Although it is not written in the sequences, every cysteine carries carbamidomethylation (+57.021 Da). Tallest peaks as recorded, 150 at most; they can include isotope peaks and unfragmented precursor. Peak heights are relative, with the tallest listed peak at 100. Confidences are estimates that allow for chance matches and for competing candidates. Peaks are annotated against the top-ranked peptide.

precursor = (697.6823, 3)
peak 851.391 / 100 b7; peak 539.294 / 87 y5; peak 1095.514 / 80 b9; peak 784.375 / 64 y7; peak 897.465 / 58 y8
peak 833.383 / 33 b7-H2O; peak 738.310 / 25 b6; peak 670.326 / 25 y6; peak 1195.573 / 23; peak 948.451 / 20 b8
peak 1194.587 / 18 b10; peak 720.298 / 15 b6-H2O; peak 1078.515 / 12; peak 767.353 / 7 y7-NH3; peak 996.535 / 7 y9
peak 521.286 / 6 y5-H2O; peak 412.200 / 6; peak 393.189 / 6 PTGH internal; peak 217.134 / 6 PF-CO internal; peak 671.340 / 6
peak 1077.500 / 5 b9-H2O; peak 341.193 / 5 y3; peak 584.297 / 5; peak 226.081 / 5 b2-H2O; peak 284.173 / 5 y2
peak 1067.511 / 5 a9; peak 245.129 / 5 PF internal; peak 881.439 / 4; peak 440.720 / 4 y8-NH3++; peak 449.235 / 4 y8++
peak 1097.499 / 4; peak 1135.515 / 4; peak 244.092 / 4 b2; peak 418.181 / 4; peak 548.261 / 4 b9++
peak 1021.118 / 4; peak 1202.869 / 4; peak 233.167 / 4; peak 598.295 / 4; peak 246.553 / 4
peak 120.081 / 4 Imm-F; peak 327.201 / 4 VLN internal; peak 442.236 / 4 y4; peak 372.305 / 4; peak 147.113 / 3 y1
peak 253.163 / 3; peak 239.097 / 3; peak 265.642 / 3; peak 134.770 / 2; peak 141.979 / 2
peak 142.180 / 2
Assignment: ENLEHDLPFVLNMPTGHK
Reliability: high
Competing matches: nothing close
Matched intensity: 85%
Bonds covered: 13 of 17

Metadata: Species listed for the study: Spodoptera frugiperda and Trichoplusia ni. Conditions of this sample: strain: High Five; material: cells; extract: tryptic peptides, high pH reversed-phase prefractionated; method: MaxQuant Andromeda peak list, HCD FTMS. Proteolytic enzyme: trypsin. The software merged each recognised isotope cluster into one peak at charge 1.